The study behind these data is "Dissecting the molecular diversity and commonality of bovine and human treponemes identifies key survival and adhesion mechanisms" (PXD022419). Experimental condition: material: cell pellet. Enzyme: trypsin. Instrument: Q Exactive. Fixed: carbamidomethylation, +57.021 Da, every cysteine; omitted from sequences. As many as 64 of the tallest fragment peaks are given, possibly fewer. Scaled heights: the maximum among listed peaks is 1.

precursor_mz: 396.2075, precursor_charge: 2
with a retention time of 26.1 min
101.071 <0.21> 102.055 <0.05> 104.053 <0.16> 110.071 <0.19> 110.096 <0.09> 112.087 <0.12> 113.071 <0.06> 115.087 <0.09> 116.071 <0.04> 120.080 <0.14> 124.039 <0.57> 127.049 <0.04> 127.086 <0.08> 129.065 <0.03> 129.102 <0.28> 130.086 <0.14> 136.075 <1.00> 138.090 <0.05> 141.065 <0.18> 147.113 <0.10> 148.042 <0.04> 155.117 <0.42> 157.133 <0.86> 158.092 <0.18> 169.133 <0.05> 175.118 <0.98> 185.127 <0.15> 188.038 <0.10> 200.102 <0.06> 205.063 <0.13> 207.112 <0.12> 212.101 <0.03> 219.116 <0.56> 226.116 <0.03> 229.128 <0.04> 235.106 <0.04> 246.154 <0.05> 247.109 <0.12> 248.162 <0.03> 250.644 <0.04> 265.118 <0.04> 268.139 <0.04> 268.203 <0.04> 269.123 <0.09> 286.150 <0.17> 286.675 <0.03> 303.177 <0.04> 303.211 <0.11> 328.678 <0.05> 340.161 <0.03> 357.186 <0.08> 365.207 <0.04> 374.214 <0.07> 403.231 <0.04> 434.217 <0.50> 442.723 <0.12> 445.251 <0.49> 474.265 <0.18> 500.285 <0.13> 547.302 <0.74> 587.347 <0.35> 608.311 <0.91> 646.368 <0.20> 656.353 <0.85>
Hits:
- GM[+15.9949]LAVER	high, 95%
Chemical formula: C32H58N10O11S
Calculated mass: 790.4007 Da
Precursor mass error: -0.3 ppm
Share of listed intensity explained: 19%
Bond coverage: 4 of 6
Protein match: Competence protein ComEA helix-hairpin-helix repeat region (HMPREF9195_00859, A0AA87NN62)
Residues whose order the peaks leave open: G1-M2, V5-E6
Assigned peaks:
101.071 <0.21>[?] 102.055 <0.05>[immonium E] 104.053 <0.16>[immonium M] 110.071 <0.19>[?] 110.096 <0.09>[?] 112.087 <0.12>[immonium R-NH3] 113.071 <0.06>[?] 115.087 <0.09>[?] 116.071 <0.04>[?] 120.080 <0.14>[?] 124.039 <0.57>[?] 127.049 <0.04>[?] 127.086 <0.08>[?] 129.065 <0.03>[?] 129.102 <0.28>[?] 130.086 <0.14>[?] 136.075 <1.00>[?] 138.090 <0.05>[?] 141.065 <0.18>[b(2)-CH4SO] 147.113 <0.10>[?] 148.042 <0.04>[?] 155.117 <0.42>[?] 157.133 <0.86>[?] 158.092 <0.18>[y(1)-NH3] 169.133 <0.05>[?] 175.118 <0.98>[y(1)] 185.127 <0.15>[?] 188.038 <0.10>[?] 200.102 <0.06>[?] 205.063 <0.13>[b(2)] 207.112 <0.12>[?] 212.101 <0.03>[?] 219.116 <0.56>[?] 226.116 <0.03>[?] 229.128 <0.04>[?] 235.106 <0.04>[?] 246.154 <0.05>[?] 247.109 <0.12>[?] 248.162 <0.03>[?] 250.644 <0.04>[?] 265.118 <0.04>[?] 268.139 <0.04>[?] 268.203 <0.04>[?] 269.123 <0.09>[?] 286.150 <0.17>[y(2)-H2O] 286.675 <0.03>[?] 303.177 <0.04>[?] 303.211 <0.11>[?] 328.678 <0.05>[?] 340.161 <0.03>[?] 357.186 <0.08>[?] 365.207 <0.04>[?] 374.214 <0.07>[?] 403.231 <0.04>[y(3)] 434.217 <0.50>[?] 442.723 <0.12>[?] 445.251 <0.49>[?] 474.265 <0.18>[y(4)] 500.285 <0.13>[?] 547.302 <0.74>[?] 587.347 <0.35>[y(5)] 608.311 <0.91>[?] 646.368 <0.20>[?] 656.353 <0.85>[?]